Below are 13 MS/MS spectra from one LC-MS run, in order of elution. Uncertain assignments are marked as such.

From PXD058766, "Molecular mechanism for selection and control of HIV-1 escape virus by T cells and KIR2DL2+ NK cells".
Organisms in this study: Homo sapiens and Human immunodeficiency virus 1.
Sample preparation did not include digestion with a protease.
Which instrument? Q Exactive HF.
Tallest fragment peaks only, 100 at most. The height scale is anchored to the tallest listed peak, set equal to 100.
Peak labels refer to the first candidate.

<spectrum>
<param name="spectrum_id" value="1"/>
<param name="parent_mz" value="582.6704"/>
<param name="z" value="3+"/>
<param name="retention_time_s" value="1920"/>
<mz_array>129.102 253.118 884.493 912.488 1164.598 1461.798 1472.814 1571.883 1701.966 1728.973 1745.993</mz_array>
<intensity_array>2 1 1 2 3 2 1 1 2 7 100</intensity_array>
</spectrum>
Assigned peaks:
y13 1461.798
b13 1472.814
b14 1571.883
p 1745.993
Putative peptide: KRSTITSREIQTAVR 60%

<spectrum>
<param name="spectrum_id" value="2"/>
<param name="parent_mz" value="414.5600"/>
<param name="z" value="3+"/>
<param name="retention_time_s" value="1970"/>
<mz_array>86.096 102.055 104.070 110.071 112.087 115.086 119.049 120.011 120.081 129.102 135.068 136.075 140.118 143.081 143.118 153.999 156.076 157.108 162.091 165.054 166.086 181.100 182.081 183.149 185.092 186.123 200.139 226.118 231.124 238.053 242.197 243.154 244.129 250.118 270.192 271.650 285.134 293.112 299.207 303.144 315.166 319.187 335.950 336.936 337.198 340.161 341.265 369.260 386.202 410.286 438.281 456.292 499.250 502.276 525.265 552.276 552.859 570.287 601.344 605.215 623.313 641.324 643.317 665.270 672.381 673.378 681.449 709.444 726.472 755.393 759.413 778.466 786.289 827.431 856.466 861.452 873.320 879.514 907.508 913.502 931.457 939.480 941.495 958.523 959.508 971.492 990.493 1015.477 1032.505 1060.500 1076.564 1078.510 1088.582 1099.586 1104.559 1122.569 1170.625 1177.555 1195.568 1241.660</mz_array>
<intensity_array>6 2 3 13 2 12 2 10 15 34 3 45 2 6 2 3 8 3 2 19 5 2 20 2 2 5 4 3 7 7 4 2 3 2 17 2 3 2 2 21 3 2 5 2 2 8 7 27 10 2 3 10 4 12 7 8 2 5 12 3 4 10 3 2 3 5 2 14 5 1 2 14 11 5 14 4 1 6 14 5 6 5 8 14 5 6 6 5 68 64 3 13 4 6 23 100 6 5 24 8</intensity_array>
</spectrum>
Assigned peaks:
y1 166.086
y2 303.144
y4 502.276
y5 601.344
y6 672.381
y7 759.413
y8 856.466
y9 971.492
y10 1099.586
y11 1170.625
b2 143.081
b4 386.202
b6 570.287
b7 641.324
y2-H2O 285.134
b4-NH3++ 185.092
b6-H2O 552.276
b7-H2O 623.313
a2 115.086
p 1241.660
imm. H 110.071
imm. F 120.081
Putative peptide: AAKDPSAVAKHF 99%

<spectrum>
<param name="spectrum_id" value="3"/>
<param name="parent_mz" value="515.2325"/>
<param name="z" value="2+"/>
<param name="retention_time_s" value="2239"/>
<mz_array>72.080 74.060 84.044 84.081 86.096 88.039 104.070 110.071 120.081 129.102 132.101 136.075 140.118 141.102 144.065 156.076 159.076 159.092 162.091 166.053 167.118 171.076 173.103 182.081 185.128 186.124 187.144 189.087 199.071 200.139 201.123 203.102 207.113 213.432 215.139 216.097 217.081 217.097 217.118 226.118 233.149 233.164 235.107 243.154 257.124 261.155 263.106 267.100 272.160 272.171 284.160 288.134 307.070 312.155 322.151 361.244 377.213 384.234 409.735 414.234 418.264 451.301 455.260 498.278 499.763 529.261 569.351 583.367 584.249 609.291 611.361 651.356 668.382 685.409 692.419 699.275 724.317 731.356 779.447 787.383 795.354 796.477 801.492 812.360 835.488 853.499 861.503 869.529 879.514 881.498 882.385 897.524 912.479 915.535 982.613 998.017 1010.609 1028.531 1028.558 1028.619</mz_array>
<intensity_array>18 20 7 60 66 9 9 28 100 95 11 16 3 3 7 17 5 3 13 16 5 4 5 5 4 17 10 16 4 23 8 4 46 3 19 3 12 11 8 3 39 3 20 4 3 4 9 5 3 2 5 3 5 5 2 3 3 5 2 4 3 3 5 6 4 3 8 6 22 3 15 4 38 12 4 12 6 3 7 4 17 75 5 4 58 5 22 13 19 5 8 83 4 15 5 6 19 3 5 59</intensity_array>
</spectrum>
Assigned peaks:
y1 166.053
y2 267.100
y5 609.291
y6 724.317
y7 795.354
y8 882.385
b2 235.107
y2-CH4SO 203.102
y7-CH4SO 731.356
b2-H2O 217.097
b3-H2O 288.134
a2 207.113
imm. V 72.080
imm. T 74.060
imm. K-NH3 84.081
imm. D 88.039
imm. F 120.081
Putative peptide: FSADKVDTM[+15.9949] 99%

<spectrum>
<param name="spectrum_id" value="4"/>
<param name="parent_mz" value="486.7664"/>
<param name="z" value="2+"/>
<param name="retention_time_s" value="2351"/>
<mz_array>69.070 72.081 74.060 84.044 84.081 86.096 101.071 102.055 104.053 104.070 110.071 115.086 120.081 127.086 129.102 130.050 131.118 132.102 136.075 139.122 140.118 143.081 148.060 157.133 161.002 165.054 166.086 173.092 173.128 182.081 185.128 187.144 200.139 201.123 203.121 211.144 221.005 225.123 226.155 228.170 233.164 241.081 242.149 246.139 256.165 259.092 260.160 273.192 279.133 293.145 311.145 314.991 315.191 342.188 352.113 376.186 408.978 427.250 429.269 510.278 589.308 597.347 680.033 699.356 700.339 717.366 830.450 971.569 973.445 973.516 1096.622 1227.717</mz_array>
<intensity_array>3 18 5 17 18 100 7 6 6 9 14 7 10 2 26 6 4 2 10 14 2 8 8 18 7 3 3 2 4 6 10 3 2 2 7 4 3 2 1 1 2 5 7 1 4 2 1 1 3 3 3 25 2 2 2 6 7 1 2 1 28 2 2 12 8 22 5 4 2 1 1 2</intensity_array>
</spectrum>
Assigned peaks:
y1 182.081
y2 279.133
y3 376.186
y5 589.308
y6 717.366
y7 830.450
b2 143.081
b3 256.165
b6 597.347
y6-NH3 700.339
a2 115.086
a3 228.170
internal QGR 342.188
imm. Q-NH3 84.044
imm. L/I 86.096
imm. Q 101.071
imm. Y 136.075
Putative peptide: AAIQGRPPY 99%

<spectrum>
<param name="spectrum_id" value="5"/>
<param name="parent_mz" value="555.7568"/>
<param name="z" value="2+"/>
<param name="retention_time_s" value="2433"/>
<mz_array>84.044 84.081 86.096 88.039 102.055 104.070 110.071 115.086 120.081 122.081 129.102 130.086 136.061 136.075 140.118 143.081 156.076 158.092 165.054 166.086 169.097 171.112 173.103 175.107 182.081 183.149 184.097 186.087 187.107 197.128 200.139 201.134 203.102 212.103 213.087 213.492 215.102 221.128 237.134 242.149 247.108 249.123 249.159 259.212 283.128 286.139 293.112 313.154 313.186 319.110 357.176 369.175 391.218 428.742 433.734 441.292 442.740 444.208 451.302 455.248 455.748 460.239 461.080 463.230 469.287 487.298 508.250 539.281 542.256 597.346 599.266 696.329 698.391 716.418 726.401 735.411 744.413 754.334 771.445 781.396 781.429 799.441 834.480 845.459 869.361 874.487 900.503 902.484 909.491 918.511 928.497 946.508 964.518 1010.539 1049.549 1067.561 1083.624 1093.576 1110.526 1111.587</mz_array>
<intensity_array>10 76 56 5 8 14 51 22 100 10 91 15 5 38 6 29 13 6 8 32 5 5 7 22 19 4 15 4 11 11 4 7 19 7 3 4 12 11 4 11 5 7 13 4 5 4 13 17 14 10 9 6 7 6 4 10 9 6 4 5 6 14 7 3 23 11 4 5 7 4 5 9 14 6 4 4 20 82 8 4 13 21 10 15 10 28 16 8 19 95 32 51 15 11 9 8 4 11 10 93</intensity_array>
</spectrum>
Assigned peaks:
y1 156.076
y5 542.256
y7 754.334
y8 869.361
b2 143.081
b3 242.149
b4 357.176
a2 115.086
imm. E-H2O 84.044
imm. L/I 86.096
imm. D 88.039
imm. E 102.055
imm. H 110.071
Putative peptide: AAVDPDSGLEH 98%

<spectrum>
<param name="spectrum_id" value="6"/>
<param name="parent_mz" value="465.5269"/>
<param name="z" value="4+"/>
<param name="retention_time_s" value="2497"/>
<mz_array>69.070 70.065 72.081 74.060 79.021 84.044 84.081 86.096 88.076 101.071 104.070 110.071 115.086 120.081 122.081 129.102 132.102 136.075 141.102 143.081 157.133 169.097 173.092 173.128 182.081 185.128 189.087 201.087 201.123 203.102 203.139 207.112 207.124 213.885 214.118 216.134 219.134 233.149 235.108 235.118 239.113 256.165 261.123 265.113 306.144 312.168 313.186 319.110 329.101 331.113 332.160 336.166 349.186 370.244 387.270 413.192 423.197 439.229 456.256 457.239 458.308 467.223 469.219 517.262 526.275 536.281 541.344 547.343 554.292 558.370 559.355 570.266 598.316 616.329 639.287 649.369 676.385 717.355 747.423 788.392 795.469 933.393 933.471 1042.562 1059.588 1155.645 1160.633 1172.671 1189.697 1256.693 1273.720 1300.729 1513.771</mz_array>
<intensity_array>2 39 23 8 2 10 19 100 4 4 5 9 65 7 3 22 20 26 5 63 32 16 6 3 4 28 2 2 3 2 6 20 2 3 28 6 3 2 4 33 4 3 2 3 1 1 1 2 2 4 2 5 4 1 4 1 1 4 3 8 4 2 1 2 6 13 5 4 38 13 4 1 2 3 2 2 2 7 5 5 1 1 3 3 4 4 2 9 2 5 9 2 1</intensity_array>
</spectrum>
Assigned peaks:
y1 132.102
y3 387.270
y4 458.308
y5 559.355
y11 1273.720
b9 1059.588
b10 1172.671
b11 1300.729
y3-NH3 370.244
y5-H2O 541.344
y11-NH3 1256.693
b4-NH3 456.256
b9-NH3 1042.562
b10-NH3 1155.645
imm. V 72.081
imm. T 74.060
imm. E-H2O 84.044
imm. K-NH3 84.081
imm. L/I 86.096
imm. Q 101.071
Putative peptide: KRSTITSREIQTAVRL 90%

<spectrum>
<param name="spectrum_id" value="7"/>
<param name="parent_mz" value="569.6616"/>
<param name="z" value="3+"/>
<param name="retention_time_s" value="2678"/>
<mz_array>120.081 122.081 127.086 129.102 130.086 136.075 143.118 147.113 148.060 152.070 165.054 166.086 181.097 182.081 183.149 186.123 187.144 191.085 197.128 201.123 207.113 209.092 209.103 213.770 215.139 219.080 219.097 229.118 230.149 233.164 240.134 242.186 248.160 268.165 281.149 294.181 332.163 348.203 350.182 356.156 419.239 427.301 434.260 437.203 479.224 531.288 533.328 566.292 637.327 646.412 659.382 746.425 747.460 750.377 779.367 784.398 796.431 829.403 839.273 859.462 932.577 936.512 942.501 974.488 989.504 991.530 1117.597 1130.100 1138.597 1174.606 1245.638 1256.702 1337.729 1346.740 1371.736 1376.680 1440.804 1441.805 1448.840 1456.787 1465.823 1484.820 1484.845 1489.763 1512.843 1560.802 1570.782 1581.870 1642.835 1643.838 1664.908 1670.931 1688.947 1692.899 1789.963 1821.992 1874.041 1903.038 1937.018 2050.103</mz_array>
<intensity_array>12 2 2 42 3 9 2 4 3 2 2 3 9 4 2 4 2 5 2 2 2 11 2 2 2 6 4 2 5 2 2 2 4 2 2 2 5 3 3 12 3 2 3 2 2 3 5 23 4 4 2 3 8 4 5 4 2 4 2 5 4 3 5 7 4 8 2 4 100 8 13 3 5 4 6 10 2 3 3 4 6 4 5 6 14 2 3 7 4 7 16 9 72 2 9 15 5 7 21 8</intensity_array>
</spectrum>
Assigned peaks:
y1 147.113
y2 248.160
y4 434.260
y5 533.328
y6 646.412
y7 747.460
y9 932.577
y12 1337.729
y13 1465.823
b9++ 531.288
y1-H2O 129.102
y1-NH3 130.086
y2-H2O 230.149
b8-H2O 942.501
b13-H2O 1441.805
imm. F 120.081
Putative peptide: QLKEFEGKTLVSVTK 90%

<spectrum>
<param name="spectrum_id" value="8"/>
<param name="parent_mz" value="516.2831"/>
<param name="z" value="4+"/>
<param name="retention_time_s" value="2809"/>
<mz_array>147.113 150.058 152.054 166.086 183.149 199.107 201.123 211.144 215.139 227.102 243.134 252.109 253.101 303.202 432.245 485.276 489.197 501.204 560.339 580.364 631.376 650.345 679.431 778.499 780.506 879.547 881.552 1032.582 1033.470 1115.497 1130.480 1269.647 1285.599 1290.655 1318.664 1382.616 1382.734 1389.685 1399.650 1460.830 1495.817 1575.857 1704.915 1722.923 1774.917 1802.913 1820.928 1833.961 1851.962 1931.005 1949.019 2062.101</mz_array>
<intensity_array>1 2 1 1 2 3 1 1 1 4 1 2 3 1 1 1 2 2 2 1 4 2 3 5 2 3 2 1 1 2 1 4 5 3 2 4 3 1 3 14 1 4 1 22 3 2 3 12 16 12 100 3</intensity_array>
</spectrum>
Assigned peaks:
y1 147.113
y3 303.202
y4 432.245
y5 560.339
y6 631.376
y13 1460.830
y14 1575.857
y15 1722.923
y16 1851.962
y17 1949.019
y17+++ 650.345
b2 211.144
y15-H2O 1704.915
y16-H2O 1833.961
y17-H2O 1931.005
a2 183.149
p 2062.101
internal PE-CO 199.107
internal PE 227.102
internal PEFD 489.197
Putative peptide: LPEFDGKRFQNVAKEGVK 99%

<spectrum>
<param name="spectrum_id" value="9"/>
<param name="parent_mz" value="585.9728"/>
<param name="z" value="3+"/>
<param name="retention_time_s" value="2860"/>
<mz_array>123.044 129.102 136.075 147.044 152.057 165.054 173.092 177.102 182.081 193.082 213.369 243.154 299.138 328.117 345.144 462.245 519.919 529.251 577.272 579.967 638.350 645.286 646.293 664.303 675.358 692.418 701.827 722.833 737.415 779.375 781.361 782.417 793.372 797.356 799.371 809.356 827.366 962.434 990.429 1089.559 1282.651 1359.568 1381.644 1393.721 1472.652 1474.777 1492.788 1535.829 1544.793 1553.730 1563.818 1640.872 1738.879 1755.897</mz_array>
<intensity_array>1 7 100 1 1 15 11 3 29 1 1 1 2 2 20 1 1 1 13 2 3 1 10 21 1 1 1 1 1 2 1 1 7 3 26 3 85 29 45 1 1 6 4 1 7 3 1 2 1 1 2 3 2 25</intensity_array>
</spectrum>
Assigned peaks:
y2 193.082
y6 638.350
y7 737.415
y14 1640.872
b5 675.358
b11 1393.721
b12 1492.788
b13 1563.818
b13++ 782.417
b12-H2O 1474.777
a13 1535.829
p-H2O+++ 579.967
p 1755.897
Putative peptide: DRQKFSEQVFKVASS 90%

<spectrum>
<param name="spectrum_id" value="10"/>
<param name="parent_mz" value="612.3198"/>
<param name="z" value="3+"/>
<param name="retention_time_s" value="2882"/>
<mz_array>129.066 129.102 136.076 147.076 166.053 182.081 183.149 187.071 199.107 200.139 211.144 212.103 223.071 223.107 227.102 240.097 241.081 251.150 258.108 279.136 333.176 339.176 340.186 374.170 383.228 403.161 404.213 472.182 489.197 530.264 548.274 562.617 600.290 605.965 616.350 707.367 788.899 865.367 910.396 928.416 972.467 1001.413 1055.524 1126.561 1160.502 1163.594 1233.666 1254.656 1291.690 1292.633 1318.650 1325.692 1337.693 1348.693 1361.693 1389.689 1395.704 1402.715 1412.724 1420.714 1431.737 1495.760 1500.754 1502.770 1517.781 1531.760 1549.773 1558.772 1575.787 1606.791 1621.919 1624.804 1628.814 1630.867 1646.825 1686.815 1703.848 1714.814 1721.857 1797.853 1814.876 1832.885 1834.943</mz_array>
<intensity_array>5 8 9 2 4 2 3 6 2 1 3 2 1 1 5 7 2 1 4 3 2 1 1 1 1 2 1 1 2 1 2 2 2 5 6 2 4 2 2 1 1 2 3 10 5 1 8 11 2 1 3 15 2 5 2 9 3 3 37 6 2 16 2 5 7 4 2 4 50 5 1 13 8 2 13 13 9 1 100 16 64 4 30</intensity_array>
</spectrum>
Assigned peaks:
y3 333.176
y4 404.213
y11 1233.666
y12 1348.693
y13 1495.760
y14 1624.804
y15 1721.857
b2 211.144
b3 340.186
b12 1431.737
b13 1502.770
b14 1630.867
y2-H2O 187.071
y14-H2O 1606.791
y15-H2O 1703.848
b12-H2O++ 707.367
a2 183.149
p 1834.943
internal PEF 374.170
internal PEFD 489.197
Putative peptide: LPEFDGKRFQNVAKEG 99%

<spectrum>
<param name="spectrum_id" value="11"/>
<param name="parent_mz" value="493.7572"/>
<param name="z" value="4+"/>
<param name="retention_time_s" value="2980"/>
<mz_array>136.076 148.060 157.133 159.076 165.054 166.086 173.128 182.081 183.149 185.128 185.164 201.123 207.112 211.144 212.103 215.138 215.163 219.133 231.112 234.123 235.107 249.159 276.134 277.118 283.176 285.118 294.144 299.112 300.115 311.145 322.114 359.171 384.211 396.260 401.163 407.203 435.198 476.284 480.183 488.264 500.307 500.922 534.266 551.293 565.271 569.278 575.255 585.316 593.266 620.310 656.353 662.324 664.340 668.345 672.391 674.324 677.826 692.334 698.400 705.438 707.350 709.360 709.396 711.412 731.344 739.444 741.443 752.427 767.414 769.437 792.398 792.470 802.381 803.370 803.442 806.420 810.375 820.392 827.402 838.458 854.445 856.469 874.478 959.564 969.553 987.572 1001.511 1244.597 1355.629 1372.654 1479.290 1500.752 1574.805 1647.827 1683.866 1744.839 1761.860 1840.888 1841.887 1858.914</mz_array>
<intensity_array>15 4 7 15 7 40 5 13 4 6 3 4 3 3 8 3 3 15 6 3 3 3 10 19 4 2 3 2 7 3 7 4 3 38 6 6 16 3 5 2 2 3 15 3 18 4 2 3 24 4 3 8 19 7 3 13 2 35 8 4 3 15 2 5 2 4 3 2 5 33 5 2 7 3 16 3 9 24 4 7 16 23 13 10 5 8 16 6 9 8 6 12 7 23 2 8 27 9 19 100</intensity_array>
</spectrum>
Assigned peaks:
y1 148.060
y2 285.118
y4 569.278
y5 668.345
y6 767.414
y6++ 384.211
y7 854.445
y8 1001.511
y10 1244.597
y11 1372.654
y12 1500.752
y12+++ 500.922
y13 1647.827
y14 1761.860
y15 1858.914
y15+++ 620.310
b2 211.144
y4-H2O++ 276.134
y11-NH3 1355.629
y11-H2O++ 677.826
y14-NH3 1744.839
y15-H2O 1840.888
y15-NH3 1841.887
a2 183.149
internal PNF 359.171
Putative peptide: LPNFKQNEFSVVRQHE 99%
Probable second peptide in the scan: LAM[+15.9949]RPLASL (2+, m/z 494.29): b2 185.128, y2 219.133, b4 488.264, y5 500.307, b5 585.316, b6 698.400, b7 769.437, y7 803.442, b8 856.469, y8 874.478

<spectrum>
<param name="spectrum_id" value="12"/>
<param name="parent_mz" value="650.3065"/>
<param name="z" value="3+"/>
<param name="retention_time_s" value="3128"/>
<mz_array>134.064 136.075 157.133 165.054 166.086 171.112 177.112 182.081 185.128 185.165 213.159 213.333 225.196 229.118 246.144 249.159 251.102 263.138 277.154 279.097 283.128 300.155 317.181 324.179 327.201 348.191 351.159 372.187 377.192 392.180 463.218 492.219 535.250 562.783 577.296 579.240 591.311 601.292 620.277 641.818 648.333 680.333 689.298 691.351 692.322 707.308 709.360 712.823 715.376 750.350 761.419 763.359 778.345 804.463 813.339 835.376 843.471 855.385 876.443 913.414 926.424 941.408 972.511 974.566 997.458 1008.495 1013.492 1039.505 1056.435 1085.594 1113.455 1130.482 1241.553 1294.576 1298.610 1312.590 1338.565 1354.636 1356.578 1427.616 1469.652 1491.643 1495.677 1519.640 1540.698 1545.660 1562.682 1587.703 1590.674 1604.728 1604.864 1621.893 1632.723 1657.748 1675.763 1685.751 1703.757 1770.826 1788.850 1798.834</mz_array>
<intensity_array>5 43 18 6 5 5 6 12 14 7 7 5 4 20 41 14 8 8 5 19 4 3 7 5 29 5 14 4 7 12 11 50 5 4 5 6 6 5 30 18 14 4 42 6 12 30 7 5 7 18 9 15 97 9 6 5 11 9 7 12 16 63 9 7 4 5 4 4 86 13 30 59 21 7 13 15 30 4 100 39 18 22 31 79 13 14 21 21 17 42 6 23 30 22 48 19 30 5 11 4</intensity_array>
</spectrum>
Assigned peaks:
y2 246.144
y3 317.181
y9 1008.495
b3 377.192
b4 492.219
b5 620.277
b6 707.308
b7 778.345
b8 941.408
b9 1056.435
b10 1113.455
b11 1241.553
b12 1356.578
b13 1519.640
b14 1632.723
b15 1703.757
y2-NH3 229.118
y3-NH3 300.155
y8-NH3 876.443
y12-NH3 1312.590
b6-H2O 689.298
b12-H2O 1338.565
b15-H2O 1685.751
b16-H2O 1798.834
a7 750.350
a8 913.414
a13 1491.643
a14 1604.728
a15 1675.763
internal IA-CO 157.133
internal IA 185.128
internal YI-CO 249.159
internal YD-CO 251.102
internal YI 277.154
internal YD 279.097
internal YIA 348.191
internal DYI 392.180
internal DYIA 463.218
imm. Y 136.075
Putative peptide: RGYDQSAYDGKDYIALN 99%

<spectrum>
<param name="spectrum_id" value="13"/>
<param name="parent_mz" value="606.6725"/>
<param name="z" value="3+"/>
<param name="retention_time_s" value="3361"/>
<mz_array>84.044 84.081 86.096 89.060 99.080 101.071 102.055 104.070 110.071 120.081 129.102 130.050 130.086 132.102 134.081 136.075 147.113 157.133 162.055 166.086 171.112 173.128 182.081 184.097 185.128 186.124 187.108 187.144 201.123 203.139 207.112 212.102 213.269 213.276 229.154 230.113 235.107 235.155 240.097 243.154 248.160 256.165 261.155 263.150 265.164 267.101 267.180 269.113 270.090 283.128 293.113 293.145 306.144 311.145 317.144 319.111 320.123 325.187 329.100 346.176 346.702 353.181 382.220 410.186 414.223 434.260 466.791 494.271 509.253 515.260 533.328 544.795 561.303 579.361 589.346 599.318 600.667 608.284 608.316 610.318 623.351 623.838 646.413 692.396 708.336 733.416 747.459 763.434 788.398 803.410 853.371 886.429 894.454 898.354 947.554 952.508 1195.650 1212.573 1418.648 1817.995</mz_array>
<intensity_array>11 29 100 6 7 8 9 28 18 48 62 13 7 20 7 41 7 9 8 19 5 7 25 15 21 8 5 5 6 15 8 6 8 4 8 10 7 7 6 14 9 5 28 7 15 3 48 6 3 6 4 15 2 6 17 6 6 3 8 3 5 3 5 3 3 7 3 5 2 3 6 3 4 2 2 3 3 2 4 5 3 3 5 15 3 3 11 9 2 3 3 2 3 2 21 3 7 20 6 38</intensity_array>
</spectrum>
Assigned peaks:
y1 147.113
y2 248.160
y4 434.260
y5 533.328
y6 646.413
y7 747.459
y9++ 466.791
y13++ 733.416
b2 240.097
b3 353.181
b5 610.318
b7 886.429
y1-H2O 129.102
y1-NH3 130.086
a1 84.044
a2 212.102
a3 325.187
p-H2O+++ 600.667
p 1817.995
imm. K-NH3 84.081
imm. L/I 86.096
imm. Q 101.071
imm. E 102.055
imm. F 120.081
Putative peptide: [-17.0265]-QQLKEFEGKTLVSVTK 99%